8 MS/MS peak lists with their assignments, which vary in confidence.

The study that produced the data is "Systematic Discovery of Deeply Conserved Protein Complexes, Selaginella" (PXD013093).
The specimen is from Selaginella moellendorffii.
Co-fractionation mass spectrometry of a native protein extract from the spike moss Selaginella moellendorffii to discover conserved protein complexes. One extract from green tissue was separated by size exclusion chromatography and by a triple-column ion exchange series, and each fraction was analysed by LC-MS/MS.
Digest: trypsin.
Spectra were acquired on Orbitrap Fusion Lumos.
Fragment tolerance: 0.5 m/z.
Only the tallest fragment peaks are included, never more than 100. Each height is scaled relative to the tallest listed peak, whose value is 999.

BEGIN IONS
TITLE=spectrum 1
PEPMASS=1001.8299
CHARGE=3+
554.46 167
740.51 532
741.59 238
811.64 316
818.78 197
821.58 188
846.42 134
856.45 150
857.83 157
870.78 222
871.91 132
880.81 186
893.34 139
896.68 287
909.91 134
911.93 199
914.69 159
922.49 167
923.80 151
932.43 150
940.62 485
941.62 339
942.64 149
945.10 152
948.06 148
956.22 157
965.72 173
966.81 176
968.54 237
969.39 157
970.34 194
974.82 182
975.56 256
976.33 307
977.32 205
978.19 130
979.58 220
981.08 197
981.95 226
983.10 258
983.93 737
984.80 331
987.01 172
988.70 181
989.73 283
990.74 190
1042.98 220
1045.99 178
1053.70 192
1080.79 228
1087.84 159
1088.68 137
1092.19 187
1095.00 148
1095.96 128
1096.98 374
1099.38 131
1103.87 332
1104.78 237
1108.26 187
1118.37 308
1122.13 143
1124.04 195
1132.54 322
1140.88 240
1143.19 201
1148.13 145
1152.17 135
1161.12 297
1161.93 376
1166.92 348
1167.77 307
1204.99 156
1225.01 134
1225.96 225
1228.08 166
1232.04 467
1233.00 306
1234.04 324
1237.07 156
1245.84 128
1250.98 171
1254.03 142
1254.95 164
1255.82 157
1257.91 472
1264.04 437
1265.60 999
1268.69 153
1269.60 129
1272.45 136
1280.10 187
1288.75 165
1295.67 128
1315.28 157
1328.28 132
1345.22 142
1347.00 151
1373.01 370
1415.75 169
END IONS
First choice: NSIIIM(+15.99)TSNIGSQ(+0.98)FILNSLEAGESYER (confidence 35%) or NSIIIM(+15.99)TSNIGSQFILN(+0.98)SLEAGESYER (confidence 35%) or NSIIIM(+15.99)TSN(+0.98)IGSQFILNSLEAGESYER (confidence 20%)
Too few site-determining ions to place the modification firmly.
Peak assignments for the leading candidate: y_6 (740.51) | y_8 (940.62) | y_22++ (1232.04) | y_8 isotope (941.62) | b_10 (1103.87) | b_21++ (1132.54) | y_7 (811.64) | b_18++ (976.33) | y_10 (1140.88) | y_6 isotope (741.59) | b_10 isotope (1104.78) | b_23++ (1225.96) | y_9 (1053.70) | y_20++ (1108.26) | y_4 (554.46) | y_23++ (1288.75) | y_11 (1254.95) | y_11 isotope (1255.82)

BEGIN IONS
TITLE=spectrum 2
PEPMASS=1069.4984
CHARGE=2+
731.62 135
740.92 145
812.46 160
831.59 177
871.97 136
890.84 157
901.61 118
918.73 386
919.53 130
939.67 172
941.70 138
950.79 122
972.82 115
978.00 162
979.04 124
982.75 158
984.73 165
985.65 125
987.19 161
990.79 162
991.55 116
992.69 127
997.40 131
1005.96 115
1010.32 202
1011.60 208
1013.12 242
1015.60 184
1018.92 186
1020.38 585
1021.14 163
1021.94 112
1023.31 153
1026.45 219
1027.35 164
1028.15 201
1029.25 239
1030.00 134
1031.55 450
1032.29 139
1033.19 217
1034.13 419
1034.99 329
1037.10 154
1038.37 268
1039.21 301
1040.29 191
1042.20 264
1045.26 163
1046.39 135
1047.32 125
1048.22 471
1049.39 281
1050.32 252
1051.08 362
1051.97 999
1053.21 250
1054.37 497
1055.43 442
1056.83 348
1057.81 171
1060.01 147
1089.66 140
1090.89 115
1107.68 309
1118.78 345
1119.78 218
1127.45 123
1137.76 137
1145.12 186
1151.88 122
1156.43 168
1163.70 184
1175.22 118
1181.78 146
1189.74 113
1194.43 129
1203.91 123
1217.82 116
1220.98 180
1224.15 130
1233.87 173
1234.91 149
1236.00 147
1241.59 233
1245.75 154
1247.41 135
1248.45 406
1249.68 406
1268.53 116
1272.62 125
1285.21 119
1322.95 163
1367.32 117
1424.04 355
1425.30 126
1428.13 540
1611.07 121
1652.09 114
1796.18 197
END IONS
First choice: NAATEDLW(+3.99)DSLSSESGQPVK (confidence 90%)
Peak assignments: b_9 (1020.38) | y_10 (1031.55) | y_9 (918.73) | y_13 (1424.04) | y_11 (1118.78) | b_10 (1107.68) | y_11 isotope (1119.78) | y_8 (831.59) | y_12 (1233.87) | y_12 isotope (1234.91) | b_10-H2O (1089.66) | y_17++ (941.70) | a_9 (992.69) | y_9-NH3 (901.61) | y_15 (1652.09)

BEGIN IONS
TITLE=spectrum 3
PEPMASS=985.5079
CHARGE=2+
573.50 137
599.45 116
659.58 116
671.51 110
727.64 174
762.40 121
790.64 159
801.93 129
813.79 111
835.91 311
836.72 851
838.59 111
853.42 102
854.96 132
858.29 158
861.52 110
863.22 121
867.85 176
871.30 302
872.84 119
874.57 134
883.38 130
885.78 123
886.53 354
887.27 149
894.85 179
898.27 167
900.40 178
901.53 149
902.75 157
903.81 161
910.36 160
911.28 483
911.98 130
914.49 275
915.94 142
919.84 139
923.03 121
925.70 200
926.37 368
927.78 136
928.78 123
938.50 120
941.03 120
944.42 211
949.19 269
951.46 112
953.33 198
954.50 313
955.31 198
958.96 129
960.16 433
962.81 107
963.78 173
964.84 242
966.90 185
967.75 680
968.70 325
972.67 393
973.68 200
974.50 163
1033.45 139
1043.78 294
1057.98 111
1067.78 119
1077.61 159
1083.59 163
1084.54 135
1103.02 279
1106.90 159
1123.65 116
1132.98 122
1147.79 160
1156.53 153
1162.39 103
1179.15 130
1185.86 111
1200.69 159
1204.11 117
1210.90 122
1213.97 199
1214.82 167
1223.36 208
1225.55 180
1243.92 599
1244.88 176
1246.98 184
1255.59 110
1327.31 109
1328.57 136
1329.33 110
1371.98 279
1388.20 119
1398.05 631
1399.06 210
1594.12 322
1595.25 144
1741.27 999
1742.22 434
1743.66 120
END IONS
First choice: unidentified

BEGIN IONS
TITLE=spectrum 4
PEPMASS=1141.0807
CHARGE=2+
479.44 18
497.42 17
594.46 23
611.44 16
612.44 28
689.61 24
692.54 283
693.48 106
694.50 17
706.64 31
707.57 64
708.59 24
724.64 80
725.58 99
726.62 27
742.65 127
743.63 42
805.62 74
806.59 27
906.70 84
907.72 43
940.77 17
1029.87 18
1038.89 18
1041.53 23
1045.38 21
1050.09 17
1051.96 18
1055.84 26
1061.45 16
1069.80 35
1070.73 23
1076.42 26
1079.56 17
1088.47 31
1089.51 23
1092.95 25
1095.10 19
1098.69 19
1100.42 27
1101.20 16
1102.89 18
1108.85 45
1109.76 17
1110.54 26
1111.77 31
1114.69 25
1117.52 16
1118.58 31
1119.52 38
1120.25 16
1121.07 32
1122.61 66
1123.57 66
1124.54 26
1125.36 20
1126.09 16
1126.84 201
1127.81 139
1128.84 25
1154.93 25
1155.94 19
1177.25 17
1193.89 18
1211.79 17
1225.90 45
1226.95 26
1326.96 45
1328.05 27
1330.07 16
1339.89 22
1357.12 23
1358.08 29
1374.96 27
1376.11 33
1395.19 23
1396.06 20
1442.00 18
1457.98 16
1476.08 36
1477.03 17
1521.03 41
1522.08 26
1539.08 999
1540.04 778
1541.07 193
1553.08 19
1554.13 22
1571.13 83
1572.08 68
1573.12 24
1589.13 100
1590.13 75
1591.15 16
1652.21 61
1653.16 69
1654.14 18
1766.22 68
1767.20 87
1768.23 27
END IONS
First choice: AGATTLNIPDTVGYTLPSEFGR selected as M+1 (confidence 99%)
Peak assignments: y_14 (1539.08) | y_14 isotope (1540.04) | y_6 (692.54) | y_10 (1126.84) | y_10 isotope (1127.81) | b_8 (742.65) | y_6 isotope (693.48) | b_16 (1589.13) | b_8-NH3 (725.58) | y_16 isotope (1767.20) | y_8 (906.70) | b_16-H2O (1571.13) | b_8-H2O (724.64) | b_16 isotope (1590.13) | y_7 (805.62) | y_15 isotope (1653.16) | y_16 (1766.22) | y_15 (1652.21) | y_11 (1225.90) | y_10-H2O (1108.85) | y_12 (1326.96) | y_8 isotope (907.72) | b_8 isotope (743.63) | y_14-H2O (1521.03) | b_15 (1476.08) | y_9 (1069.80) | y_7 isotope (806.59) | y_12 isotope (1328.05) | b_14 (1374.96) | b_8-NH3 isotope (726.62) | y_11 isotope (1226.95) | b_11 (1055.84) | b_12 (1154.93) | y_9 isotope (1070.73) | b_12 isotope (1155.94) | b_15 isotope (1477.03)

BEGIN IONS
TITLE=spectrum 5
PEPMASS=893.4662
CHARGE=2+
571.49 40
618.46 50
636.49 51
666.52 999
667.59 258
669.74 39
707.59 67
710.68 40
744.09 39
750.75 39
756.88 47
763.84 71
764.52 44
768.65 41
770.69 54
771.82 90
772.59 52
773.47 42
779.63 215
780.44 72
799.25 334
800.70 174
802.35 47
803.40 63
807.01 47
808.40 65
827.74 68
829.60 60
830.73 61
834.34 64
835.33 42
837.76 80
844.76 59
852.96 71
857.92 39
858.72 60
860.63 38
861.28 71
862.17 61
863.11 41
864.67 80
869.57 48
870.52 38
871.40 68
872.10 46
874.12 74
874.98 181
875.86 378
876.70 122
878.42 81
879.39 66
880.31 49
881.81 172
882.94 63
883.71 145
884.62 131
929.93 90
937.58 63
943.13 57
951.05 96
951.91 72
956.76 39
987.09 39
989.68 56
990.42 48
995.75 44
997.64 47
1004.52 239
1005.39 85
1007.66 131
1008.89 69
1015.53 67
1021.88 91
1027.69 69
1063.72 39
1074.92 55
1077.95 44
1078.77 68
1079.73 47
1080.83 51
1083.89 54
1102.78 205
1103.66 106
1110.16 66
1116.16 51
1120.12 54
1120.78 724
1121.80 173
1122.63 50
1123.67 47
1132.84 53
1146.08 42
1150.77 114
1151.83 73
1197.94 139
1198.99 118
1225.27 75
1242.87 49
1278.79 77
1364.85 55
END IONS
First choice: GIFW(+3.99)QEEIIPFFQK (confidence 85%)
Peak assignments: y_5 (666.52) | b_9 (1120.78) | y_5 isotope (667.59) | y_6 (779.63) | b_9-H2O (1102.78) | b_9 isotope (1121.80) | b_8 (1007.66) | y_9 (1150.77) | y_10 (1278.79) | y_9 isotope (1151.83) | y_6 isotope (780.44) | b_8-H2O (989.68) | b_11 (1364.85) | b_5 (636.49) | b_5-H2O (618.46)

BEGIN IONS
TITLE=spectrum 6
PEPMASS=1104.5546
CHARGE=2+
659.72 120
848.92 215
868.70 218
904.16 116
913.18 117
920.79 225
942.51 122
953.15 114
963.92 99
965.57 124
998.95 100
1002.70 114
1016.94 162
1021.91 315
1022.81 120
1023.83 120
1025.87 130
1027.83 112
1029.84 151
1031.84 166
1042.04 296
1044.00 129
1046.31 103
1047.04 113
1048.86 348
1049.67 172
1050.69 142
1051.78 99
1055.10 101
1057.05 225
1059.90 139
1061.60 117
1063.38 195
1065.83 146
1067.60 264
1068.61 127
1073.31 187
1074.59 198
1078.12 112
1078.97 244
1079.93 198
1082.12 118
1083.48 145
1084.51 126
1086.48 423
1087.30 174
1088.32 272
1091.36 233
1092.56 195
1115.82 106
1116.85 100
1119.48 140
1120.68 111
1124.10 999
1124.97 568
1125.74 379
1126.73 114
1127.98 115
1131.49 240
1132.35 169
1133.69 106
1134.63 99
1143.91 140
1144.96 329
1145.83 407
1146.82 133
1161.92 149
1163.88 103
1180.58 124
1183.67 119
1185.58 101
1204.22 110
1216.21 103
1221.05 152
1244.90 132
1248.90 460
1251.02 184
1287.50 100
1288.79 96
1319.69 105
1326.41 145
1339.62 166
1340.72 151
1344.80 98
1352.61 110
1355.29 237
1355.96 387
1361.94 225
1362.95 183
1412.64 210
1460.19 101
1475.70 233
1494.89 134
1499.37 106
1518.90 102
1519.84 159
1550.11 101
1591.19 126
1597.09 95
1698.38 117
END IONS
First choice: no confident match

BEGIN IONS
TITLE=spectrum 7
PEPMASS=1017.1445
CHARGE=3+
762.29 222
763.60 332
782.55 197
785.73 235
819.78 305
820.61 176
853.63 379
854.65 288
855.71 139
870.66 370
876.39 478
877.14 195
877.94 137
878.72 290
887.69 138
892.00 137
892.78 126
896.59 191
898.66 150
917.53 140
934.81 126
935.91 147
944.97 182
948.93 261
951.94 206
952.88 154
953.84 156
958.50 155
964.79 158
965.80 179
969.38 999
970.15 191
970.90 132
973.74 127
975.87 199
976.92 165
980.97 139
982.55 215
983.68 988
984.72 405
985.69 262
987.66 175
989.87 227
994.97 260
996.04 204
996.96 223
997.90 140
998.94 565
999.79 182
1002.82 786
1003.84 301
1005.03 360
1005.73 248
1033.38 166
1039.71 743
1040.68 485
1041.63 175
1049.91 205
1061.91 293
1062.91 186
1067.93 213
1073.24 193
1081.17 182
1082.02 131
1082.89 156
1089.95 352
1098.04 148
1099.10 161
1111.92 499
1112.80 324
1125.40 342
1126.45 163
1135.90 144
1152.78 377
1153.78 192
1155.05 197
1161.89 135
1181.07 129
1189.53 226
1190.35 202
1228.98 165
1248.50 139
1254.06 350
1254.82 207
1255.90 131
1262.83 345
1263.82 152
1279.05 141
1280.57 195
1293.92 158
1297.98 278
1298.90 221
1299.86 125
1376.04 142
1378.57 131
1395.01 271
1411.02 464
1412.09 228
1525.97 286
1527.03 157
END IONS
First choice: IEEAVEQAIQWLDQN(+0.98)QLGEADEFEDK selected as M+1 (confidence 65%) or IEEAVEQAIQWLDQNQ(+0.98)LGEADEFEDK selected as M+1 (confidence 10%) or IEEAVEQAIQWLDQ(+0.98)NQLGEADEFEDK selected as M+1 (confidence 10%)
Peak assignments for the leading candidate: b_9 (983.68) | y_9 (1039.71) | b_10 (1111.92) | y_9 isotope (1040.68) | b_15-H2O++ or y_15++ (876.39) | b_12 (1411.02) | b_9 isotope (984.72) | y_7 (853.63) | y_10 (1152.78) | b_8 (870.66) | b_19-H2O++ or y_18++ (1089.95) | y_21++ (1254.06) | b_13++ (763.60) | b_10 isotope (1112.80) | b_13 (1525.97) | b_11 (1297.98) | b_17++ (1005.73) | b_12 isotope (1412.09) | b_11 isotope (1298.90) | y_8 (982.55) | y_6 (782.55) | y_10 isotope (1153.78) | b_13 isotope (1527.03)

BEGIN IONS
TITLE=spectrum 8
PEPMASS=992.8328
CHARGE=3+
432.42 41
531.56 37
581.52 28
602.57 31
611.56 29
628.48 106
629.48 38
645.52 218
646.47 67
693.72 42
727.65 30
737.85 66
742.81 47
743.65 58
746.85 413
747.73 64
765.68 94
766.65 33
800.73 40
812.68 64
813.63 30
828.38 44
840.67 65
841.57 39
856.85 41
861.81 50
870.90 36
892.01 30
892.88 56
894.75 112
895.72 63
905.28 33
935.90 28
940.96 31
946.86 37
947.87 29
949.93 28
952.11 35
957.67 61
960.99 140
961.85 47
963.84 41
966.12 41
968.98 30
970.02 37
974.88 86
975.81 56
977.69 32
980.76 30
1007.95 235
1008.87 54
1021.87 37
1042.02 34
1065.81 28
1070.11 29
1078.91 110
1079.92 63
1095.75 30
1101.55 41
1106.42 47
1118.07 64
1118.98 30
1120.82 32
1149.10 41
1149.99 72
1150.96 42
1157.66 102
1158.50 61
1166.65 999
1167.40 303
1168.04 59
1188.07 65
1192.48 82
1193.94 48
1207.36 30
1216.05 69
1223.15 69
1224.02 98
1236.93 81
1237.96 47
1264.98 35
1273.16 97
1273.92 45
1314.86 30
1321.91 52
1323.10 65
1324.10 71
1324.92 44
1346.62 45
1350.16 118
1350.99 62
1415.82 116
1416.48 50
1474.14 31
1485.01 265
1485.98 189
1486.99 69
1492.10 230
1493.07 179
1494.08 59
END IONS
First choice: NVANM(+15.99)VPPPEQ(+0.98)AGYPGTSAALEYAVTALK (confidence 35%)
Peak assignments: y_23++ (1166.65) | y_15++ (746.85) | y_9 (1007.95) | y_15 (1492.10) | b_6 (645.52) | y_15 isotope (1493.07) | b_28++ (1415.82) | y_8 (894.75) | y_10 (1078.91) | b_6-NH3 (628.48) | b_24++ (1224.02) | b_25++ (1273.16) | y_7 (765.68) | y_12 (1236.93) | y_11 (1149.99) | b_6 isotope (646.47) | y_8 isotope (895.72) | y_10 isotope (1079.92) | y_9 isotope (1008.87) | y_12 isotope (1237.96) | y_11 isotope (1150.96) | y_17++ (856.85) | b_6-NH3 isotope (629.48) | y_5 (531.56) | y_7 isotope (766.65) | y_6 (602.57) | b_10 (1065.81)